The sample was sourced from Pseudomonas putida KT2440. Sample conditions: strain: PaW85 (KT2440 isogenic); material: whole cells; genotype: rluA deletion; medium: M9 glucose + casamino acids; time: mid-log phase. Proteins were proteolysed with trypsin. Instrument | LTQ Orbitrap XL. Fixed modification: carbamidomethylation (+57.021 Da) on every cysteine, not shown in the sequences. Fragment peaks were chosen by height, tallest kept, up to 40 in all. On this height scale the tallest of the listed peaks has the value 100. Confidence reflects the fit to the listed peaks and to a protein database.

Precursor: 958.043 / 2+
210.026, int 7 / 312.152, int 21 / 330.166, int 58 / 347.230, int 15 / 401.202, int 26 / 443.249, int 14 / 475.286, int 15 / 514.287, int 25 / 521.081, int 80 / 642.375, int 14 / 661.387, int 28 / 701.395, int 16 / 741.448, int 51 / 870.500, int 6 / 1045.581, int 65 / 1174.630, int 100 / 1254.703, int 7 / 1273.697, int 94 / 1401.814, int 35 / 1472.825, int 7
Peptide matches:
1. LSELAKVEGDVISVQSLK: very high
Calculated mass: 1914.0674 Da | Share of listed intensity explained: 87% | Bond coverage: 9 of 17 | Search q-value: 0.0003 | Source protein: Large ribosomal subunit protein uL15 (rplO, Q88QL6) | Residues: 79-96 | Precursor neutral mass: 1914.071 Da
Annotation: y11 at 1174.630; y12 at 1273.697; y10 at 1045.581; b3 at 330.166; b7 at 741.448; y13 at 1401.814; y6 at 661.387; SELA internal at 401.202; b5 at 514.287; b3-H2O at 312.152; y13(2+) at 701.395; y4 at 475.286; y3 at 347.230; b6 at 642.375; b4 at 443.249; b12 at 1254.703; y14 at 1472.825; b8 at 870.500